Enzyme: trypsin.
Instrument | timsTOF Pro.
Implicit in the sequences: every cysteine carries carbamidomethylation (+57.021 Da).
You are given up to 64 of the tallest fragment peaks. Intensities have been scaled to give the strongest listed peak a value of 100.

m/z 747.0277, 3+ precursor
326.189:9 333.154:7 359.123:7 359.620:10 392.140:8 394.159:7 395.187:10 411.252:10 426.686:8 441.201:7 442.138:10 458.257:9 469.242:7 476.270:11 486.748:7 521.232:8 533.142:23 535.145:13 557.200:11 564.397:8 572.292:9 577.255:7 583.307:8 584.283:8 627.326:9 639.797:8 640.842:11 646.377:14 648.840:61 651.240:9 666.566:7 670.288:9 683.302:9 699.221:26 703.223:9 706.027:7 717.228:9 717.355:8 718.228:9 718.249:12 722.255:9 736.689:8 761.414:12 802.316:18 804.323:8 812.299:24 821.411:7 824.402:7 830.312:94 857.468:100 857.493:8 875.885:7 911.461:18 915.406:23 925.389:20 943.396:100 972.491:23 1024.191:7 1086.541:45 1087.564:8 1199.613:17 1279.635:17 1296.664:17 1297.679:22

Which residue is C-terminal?
Lysine (K)

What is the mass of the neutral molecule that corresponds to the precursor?
2238.061 Da [(m/z − 1.00728) × 3].

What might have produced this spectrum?
#1 CPDCPSLLPLNDPNGLETVK: very strong

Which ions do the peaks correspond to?
476.270 = y4; 646.377 = y6; 857.468 = y8; 972.491 = y9; 486.748 = y9^2; 1086.541 = y10; 1199.613 = y11; 1296.664 = y12; 648.840 = y12^2; 533.142 = b4; 717.228 = b6; 830.312 = b7; 943.396 = b8; 458.257 = y4-18; 1279.635 = y12-17; 699.221 = b6-18; 812.299 = b7-18; 925.389 = b8-18; 802.316 = a7; 915.406 = a8; 557.200 = PDCPS internal